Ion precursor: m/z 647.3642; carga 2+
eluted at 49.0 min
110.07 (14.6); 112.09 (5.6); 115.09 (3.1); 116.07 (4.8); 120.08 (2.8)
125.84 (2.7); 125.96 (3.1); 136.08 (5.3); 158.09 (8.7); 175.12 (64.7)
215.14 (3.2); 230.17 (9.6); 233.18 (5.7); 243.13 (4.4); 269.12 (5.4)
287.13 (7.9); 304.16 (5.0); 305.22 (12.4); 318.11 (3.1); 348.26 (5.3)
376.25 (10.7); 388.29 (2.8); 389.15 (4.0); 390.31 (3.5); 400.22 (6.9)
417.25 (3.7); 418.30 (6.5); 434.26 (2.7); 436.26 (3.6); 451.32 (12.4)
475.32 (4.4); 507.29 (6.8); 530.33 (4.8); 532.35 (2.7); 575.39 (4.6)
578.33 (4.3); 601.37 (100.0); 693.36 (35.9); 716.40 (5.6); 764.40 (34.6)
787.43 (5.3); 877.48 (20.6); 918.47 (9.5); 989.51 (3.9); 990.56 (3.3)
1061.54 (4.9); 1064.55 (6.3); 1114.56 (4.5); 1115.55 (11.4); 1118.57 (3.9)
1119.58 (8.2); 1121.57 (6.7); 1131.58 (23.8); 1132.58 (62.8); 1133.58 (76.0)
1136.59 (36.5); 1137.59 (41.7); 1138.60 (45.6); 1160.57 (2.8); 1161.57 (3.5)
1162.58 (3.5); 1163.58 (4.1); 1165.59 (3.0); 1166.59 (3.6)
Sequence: [+304.2071]-AMADALLER (confidence 0.99)
Molecular formula: C49[13C]7H97N13[15N]2O17S | Bonds covered: 8 of 8 | Protein: Serine hydroxymethyltransferase, mitochondrial (SHMT2, P34897) | Location: 360-368 | Protein's organism: Homo sapiens | Measured neutral mass: 1292.714 Da | Order taken from the database: none
Explained peaks: 175.12 = y1, 304.16 = y2, 417.25 = y3, 530.33 = y4, 601.37 = y5, 716.40 = y6, 787.43 = y7, 918.47 = y8, 376.25 = b1, 507.29 = b2, 578.33 = b3, 693.36 = b4, 764.40 = b5, 877.48 = b6, 990.56 = b7, 158.09 = y1-NH3, 287.13 = y2-NH3, 400.22 = y3-NH3, 348.26 = a1, 215.14 = int. LE-CO, 243.13 = int. LE, 318.11 = int. MAD, 389.15 = int. MADA, 112.09 = immonium R-NH3, 305.22 = whole tag

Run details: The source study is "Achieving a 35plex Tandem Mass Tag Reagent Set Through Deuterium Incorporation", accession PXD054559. The sample under study is from Homo sapiens. Conditions of this sample: material: cells. The digestion used trypsin. Fragmentation mode: HCD.